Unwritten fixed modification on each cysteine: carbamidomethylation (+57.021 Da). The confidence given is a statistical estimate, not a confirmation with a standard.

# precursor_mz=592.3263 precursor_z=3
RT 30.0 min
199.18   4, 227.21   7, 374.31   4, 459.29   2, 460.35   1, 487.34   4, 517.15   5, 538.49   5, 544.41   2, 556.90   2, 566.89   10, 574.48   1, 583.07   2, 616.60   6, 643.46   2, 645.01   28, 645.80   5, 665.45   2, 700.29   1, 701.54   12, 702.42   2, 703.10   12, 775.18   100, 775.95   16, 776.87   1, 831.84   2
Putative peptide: IIFIGVGGAPAYGHQFK
Conf.: firm
Chemical formula: C86H127N21O20 | Explained intensity: 80% | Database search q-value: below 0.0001 | Neutral mass: 1773.957 Da
Peak identities:
mz,ion
775.18,y(15)^2+
645.01,y(13)^2+
701.54,y(14)^2+
566.89,y(11)^2+
227.21,b(2)
616.60,y(12)^2+
538.49,y(10)^2+
517.15,y(15)^3+
199.18,a(2)
487.34,b(4)
374.31,b(3)
643.46,b(6)
459.29,a(4)
544.41,b(5)

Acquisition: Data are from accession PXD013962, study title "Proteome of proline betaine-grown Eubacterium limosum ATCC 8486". Sample species: Eubacterium limosum. Sample details: strain: ATCC 8486; material: cells; medium: defined medium with 50 mM proline betaine; treatment: growth substrate proline betaine. Peptides were generated by digestion with trypsin. The data come from Orbitrap Fusion. Fragments were measured at unit resolution, so match them within 0.5 m/z.